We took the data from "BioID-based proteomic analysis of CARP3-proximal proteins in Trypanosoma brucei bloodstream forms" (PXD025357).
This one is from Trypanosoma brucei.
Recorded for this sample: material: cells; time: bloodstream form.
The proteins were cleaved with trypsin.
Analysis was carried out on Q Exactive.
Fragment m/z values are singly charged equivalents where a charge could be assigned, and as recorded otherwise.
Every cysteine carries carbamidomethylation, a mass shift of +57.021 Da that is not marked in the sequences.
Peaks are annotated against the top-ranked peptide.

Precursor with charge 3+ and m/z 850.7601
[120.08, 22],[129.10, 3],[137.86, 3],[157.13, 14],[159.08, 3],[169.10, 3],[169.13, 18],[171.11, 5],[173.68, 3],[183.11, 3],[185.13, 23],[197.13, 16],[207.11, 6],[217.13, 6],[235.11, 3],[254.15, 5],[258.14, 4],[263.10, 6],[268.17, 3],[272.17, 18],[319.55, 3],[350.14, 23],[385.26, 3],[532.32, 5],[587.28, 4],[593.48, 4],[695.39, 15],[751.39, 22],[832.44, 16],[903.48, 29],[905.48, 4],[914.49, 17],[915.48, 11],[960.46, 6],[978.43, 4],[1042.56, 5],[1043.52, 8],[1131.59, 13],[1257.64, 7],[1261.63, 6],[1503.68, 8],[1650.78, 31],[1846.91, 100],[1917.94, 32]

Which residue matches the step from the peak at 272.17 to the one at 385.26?
gap=113.09; residue=leucine or isoleucine (L/I); residue mass=113.08

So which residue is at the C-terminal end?
It is arginine (R).

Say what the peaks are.
y2 at 272.17, y3 at 385.26, y4 at 532.32, y5 at 695.39, y6 at 832.44, y7 at 903.48, y9 at 1131.59, y13 at 1650.78, y15 at 1846.91, y16 at 1917.94, b2 at 185.13, b3-H2O at 254.15, a2 at 157.13, internal-AS at 159.08, internal-AP at 169.10, internal-PV-CO at 169.13, internal-VA at 171.11, internal-PV at 197.13, internal-SF-CO at 207.11, internal-SF at 235.11, internal-FD at 263.10, internal-VAP at 268.17, internal-SFD at 350.14, internal-PVFNE at 587.28, imm. F at 120.08

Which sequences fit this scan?
  LASFDVAPVFNEEEVAHYFLPR	99%